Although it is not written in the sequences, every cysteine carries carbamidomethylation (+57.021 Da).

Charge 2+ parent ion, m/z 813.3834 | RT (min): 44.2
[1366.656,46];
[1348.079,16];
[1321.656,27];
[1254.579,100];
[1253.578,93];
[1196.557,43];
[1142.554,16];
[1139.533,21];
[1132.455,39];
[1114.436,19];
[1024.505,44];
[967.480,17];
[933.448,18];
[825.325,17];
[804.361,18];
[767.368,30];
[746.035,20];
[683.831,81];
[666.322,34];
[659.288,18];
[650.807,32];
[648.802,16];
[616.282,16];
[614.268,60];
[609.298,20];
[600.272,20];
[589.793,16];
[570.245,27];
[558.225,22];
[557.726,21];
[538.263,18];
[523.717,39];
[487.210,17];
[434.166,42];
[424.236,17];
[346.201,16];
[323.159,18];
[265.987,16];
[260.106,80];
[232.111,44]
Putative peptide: CVIGGDGSLTGADTFR, 99%
Chemical formula: C67H108N20O25S
Calculated mass: 1624.7515 Da
Error: +0.4 ppm
Explained intensity: 54%
Backbone bonds with an ion: 10 of 15
Protein: ATP-dependent 6-phosphofructokinase, muscle type (PFKM, P08237)
Residues the ladder does not order: C1-V2, S8-L9, D13-R16
Annotated peaks:
mz,ion
538.26,y4
609.30,y5
666.32,y6
767.37,y7
967.48,y9
1024.51,y10
1139.53,y11
1196.56,y12
1253.58,y13
1366.66,y14
683.83,y14++
260.11,b2
659.29,b7
232.11,a2
1254.58,y13 iso1

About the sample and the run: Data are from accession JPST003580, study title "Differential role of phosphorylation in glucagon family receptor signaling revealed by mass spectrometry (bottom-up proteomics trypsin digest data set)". The sample was prepared from Homo sapiens. Protease: trypsin.